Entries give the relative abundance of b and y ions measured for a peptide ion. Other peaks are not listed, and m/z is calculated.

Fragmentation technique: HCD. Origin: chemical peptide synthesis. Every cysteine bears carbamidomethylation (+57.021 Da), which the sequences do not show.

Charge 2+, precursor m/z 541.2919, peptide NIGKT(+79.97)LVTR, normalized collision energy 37
175.119:0.680 y1
228.134:0.480 b2
276.167:0.400 y2
285.156:0.080 b3
375.235:0.540 y3
399.218:0.090 y6 2+
427.728:0.300 y7 2+
488.319:1.000 y4
854.450:0.430 y7

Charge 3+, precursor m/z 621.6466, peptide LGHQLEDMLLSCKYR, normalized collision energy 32
175.119:0.120 y1
308.172:0.180 b3
313.658:0.040 y4 2+
338.182:0.090 y2
357.174:0.150 y5 2+
397.196:0.120 b7 2+
413.716:0.140 y6 2+
436.230:0.110 b4
462.716:0.060 b8 2+
466.277:0.100 y3
470.258:0.050 y7 2+
535.778:0.090 y8 2+
549.314:0.060 b5
593.291:0.040 y9 2+
626.308:0.260 y4
657.813:0.090 y10 2+
678.357:0.050 b6
713.340:1.000 y5
714.355:0.400 y11 2+
778.384:0.110 y12 2+
793.384:0.250 b7
826.424:0.740 y6
846.913:0.020 y13 2+
875.424:0.020 y14 2+
924.424:0.390 b8
939.508:0.200 y7
1037.508:0.170 b9
1070.549:0.040 y8
1185.575:0.030 y9
1314.618:0.020 y10

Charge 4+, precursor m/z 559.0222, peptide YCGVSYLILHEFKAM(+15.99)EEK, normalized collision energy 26
147.113:0.048 y1
276.155:0.063 y2
324.101:0.381 b2
381.123:0.063 b3
426.545:0.048 y10 3+
449.721:0.048 y7 2+
464.239:0.048 y11 3+
480.191:0.032 b4
501.934:0.032 y12 3+
514.242:0.048 y8 2+
556.289:0.048 y13 3+
567.223:0.032 b5
582.771:0.254 y9 2+
585.299:0.333 y14 3+
618.322:0.079 y15 3+
623.271:0.032 y5
637.329:1.000 y16 3+
639.313:0.317 y10 2+
690.673:0.508 y17 3+
695.855:0.349 y11 2+
730.286:0.063 b6
752.397:0.270 y12 2+
833.929:0.175 y13 2+
843.371:0.063 b7
877.445:0.683 y14 2+
898.434:0.032 y7
926.979:0.032 y15 2+
955.490:0.016 y16 2+
956.455:0.032 b8
1027.476:0.032 y8
1164.535:0.016 y9

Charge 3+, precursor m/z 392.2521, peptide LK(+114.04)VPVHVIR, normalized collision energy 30
175.119:0.160 y1
262.669:0.510 y4 2+
276.679:0.010 b4 2+
288.203:0.170 y2
312.203:0.060 y5 2+
356.229:0.070 b2
360.729:0.790 y6 2+
387.271:0.500 y3
394.742:0.030 b6 2+
410.264:0.420 y7 2+
455.298:0.160 b3
524.330:0.570 y4
531.333:0.060 y8 2+
552.350:0.040 b4
623.399:0.170 y5
651.419:0.090 b5
720.452:1.000 y6
819.520:0.080 y7

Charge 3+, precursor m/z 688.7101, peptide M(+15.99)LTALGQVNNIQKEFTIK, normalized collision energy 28
147.113:0.070 y1
260.197:0.060 y2
261.127:0.490 b2
361.245:0.060 y3
362.174:0.130 b3
433.212:0.090 b4
508.313:0.060 y4
546.296:0.040 b5
617.843:0.050 y10 2+
637.356:0.050 y5
667.377:0.430 y11 2+
731.407:0.060 y12 2+
759.917:0.740 y13 2+
765.451:0.050 y6
816.459:0.410 y14 2+
851.978:0.510 y15 2+
893.509:0.230 y7
902.502:1.000 y16 2+
959.044:0.090 y17 2+
1006.593:0.030 y8
1120.636:0.040 y9
1234.679:0.080 y10
1333.747:0.040 y11
1518.828:0.010 y13

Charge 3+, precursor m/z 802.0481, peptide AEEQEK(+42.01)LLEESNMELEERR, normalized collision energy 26
166.114:0.010 y2 2+
175.119:0.030 y1
201.087:0.310 b2
330.130:0.100 b3
331.220:0.030 y2
458.188:0.040 b4
460.263:0.010 y3
538.761:0.020 y8 2+
582.277:0.100 y9 2+
587.231:0.060 b5
646.799:0.180 y10 2+
711.320:0.490 y11 2+
757.336:0.040 b6
767.862:0.930 y12 2+
824.404:1.000 y13 2+
870.420:0.040 b7
909.457:0.700 y14 2+
973.978:0.880 y15 2+
1038.007:0.460 y16 2+
1102.529:0.660 y17 2+
1167.050:0.030 y18 2+

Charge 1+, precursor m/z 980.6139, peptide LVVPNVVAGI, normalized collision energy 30
213.160:0.255 b2
260.160:0.043 y3
312.228:0.128 b3
359.229:0.064 y4
458.297:0.043 y5
523.324:0.468 b5
622.392:0.638 b6
669.393:1.000 y7
721.461:0.128 b7
768.461:0.128 y8
792.498:0.085 b8
849.519:0.021 b9

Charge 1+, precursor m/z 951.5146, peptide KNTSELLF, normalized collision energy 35
166.086:0.040 y1
243.145:0.640 b2
279.170:0.110 y2
344.193:0.420 b3
392.254:0.010 y3
431.225:0.610 b4
560.267:0.720 b5
673.352:1.000 b6
786.436:0.630 b7

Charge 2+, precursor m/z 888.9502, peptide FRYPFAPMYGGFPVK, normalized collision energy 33
147.113:0.390 y1
246.181:0.110 y2
304.177:0.160 b2
343.234:1.000 y3
440.229:0.110 b7 2+
467.240:0.080 b3
490.302:0.090 y4
505.749:0.020 b8 2+
547.324:0.030 y5
587.281:0.030 b9 2+
604.345:0.120 y6
615.792:0.080 b10 2+
644.303:0.140 b11 2+
711.361:0.080 b5
717.837:0.040 b12 2+
737.365:0.030 y13 2+
767.409:0.080 y7
782.398:0.400 b6
995.502:0.240 y9
1010.492:0.210 b8
1066.539:0.090 y10
1173.555:0.070 b9
1230.576:0.060 b10
1287.598:0.390 b11
1310.660:0.090 y12
1434.666:0.540 b12

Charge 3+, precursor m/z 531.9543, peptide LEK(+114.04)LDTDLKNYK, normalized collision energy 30
147.113:0.340 y1
243.134:0.310 b2
276.661:0.060 y4 2+
310.176:0.120 y2
333.203:0.820 y5 2+
390.716:0.060 y6 2+
424.219:0.350 y3
441.240:0.530 y7 2+
485.272:0.260 b3
498.753:0.140 y8 2+
552.314:0.390 y4
555.295:0.330 y9 2+
665.398:0.300 y5
676.364:1.000 y10 2+
713.383:0.140 b5
740.886:0.560 y11 2+
780.425:0.210 y6
881.473:0.180 y7
929.457:0.130 b7
996.500:0.290 y8
1109.584:0.240 y9

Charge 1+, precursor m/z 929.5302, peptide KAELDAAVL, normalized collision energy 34
132.102:0.020 y1
200.139:0.140 b2
231.170:0.030 y2
329.182:0.340 b3
442.266:0.400 b4
557.293:0.570 b5
628.330:0.440 b6
699.367:1.000 b7
798.436:0.670 b8

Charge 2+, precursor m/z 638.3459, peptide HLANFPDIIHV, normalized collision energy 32
251.150:0.900 b2
255.145:1.000 y2
322.187:0.090 b3
368.229:0.150 y3
398.193:0.010 b7 2+
436.230:0.100 b4
454.735:0.020 b8 2+
481.313:0.070 y4
579.806:0.110 b10 2+
583.299:0.300 b5
596.340:0.020 y5
693.393:0.220 y6
795.378:0.260 b7
840.461:0.070 y7
908.462:0.360 b8
954.504:0.080 y8
1021.547:0.380 b9
1025.542:0.380 y9
1138.625:0.110 y10